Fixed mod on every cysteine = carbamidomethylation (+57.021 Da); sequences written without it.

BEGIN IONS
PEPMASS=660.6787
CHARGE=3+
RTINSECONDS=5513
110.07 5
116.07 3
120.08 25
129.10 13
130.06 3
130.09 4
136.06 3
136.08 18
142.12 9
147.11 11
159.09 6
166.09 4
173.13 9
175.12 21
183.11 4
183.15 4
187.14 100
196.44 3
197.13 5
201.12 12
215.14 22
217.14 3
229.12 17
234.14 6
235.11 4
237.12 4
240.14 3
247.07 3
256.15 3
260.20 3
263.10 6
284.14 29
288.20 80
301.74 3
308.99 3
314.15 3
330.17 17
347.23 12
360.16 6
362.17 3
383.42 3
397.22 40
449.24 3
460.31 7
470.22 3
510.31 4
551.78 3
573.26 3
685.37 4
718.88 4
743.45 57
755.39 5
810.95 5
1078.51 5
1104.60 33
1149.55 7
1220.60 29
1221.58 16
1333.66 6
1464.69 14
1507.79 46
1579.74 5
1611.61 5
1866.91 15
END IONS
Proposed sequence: no reliable match
Measured neutral mass: 1979.014 Da

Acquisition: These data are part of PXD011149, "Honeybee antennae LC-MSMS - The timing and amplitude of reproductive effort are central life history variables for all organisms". The sample material stems from Apis mellifera. The protease used was trypsin. Acquired on Q Exactive.